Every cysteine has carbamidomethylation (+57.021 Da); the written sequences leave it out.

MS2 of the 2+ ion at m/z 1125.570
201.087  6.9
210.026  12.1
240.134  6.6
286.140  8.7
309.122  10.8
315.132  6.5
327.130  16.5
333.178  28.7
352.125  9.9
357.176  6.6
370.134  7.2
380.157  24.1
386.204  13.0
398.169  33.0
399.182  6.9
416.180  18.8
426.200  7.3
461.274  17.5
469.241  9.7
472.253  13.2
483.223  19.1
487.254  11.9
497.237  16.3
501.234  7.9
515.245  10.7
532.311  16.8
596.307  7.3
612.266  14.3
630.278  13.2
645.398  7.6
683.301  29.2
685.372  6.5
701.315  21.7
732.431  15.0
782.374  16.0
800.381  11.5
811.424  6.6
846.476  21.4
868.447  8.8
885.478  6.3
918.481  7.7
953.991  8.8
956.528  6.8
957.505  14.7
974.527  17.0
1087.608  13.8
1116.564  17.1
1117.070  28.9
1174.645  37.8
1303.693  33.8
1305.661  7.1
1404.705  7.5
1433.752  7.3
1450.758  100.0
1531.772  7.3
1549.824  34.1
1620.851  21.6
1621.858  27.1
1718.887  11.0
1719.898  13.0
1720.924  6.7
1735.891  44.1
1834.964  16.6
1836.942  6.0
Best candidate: EAGSAVDAVFESIQNSLAKGEK, 99%
PTMs: none
Intensity explained: 79%
Bond coverage: 16 of 21
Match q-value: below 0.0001
Protein's organism: Staphylococcus aureus
Residues whose order the peaks leave open: E1-A2, G3-A5, G20-K22
Annotation:
1450.76  y13
1735.89  y16
1174.65  y11
1549.82  y14
1303.69  y12
398.17  b5-H2O
683.30  b8-H2O
1117.07  prec-NH3^2
333.18  y3
1621.86  y15 iso1
701.32  b8
1620.85  y15
846.48  y8
416.18  b5
461.27  y4
1116.56  prec-H2O^2
974.53  y9
532.31  y5
1834.96  y17
327.13  b4-H2O
497.24  b6-H2O
782.37  b9-H2O
732.43  y7
957.51  y9-NH3
612.27  b7-H2O
1087.61  y10
630.28  b7
1719.90  y16-NH3 iso1
386.20  internal NSLA
487.25  a6
800.38  b9
1718.89  y16-NH3
515.25  b6
868.45  y16^2
286.14  internal AVD
645.40  y6
1433.75  y13-NH3
201.09  b2
956.53  y9-H2O
357.18  internal AVDA

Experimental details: Organism of origin: Staphylococcus aureus. Cytoplasmic protein extracts from cells grown 6 h, trypsin digestion, label-free spectral count nanoLC-MS/MS (TripleTOF 5600 or Q Exactive), in triplicate. Recorded for this sample: material: cytoplasmic proteins; method: label-free nanoLC-MS/MS. The proteins had been digested by trypsin.